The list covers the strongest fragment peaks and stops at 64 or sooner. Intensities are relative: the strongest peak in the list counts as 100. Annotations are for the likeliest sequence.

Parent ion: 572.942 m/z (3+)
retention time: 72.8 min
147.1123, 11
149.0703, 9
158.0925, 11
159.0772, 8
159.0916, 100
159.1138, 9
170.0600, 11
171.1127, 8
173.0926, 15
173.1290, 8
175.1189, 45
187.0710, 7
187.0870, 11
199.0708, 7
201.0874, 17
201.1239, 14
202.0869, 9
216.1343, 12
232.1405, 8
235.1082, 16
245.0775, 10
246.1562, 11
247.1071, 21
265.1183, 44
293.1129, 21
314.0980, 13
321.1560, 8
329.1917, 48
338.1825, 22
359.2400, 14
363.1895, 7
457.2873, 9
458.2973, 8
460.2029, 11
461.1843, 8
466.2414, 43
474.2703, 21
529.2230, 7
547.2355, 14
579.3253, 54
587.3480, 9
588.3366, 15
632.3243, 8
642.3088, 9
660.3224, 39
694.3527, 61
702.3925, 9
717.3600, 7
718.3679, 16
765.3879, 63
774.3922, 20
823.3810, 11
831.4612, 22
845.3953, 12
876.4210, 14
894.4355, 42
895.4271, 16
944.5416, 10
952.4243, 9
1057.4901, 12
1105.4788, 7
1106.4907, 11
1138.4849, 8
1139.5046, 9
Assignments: 158.0925: y1-NH3, 159.0772: int AD-CO, 173.0926: b3++, 173.1290: int SI-CO, 175.1189: y1, 187.0710: int AD, 201.0874: int EA, 201.1239: int SI, 216.1343: b2, 245.0775: int ED, 265.1183: b5-H2O++, 293.1129: int YE, 321.1560: y2-NH3, 338.1825: y2, 460.2029: b4, 466.2414: y3, 529.2230: b5-H2O, 547.2355: b5, 579.3253: y4, 632.3243: a6, 642.3088: b6-H2O, 660.3224: b6, 694.3527: y5, 765.3879: y6, 823.3810: b7, 876.4210: y7-H2O, 894.4355: y7, 952.4243: b8, 1057.4901: y8, 1138.4849: b10
Candidate peptides:
  SKEDSIYEADLQYR, probability 0.99
Mods: none
Theoretical neutral mass: 1715.8002 Da
Explained intensity: 55%
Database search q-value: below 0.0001
Source protein: Integrin alpha-1 (Itga1, P18614)
Order not shown by the fragments: S1-K2

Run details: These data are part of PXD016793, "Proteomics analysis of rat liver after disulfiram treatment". Derived from Rattus norvegicus. Recorded for this sample: strain: Sprague-Dawley; material: liver; treatment: none (standard diet alone); dose: 0 mg/kg body weight; medium: standard diet; time: 12 weeks. The digest was prepared with trypsin. Peptides were fragmented with HCD and the spectra were recorded on Q Exactive.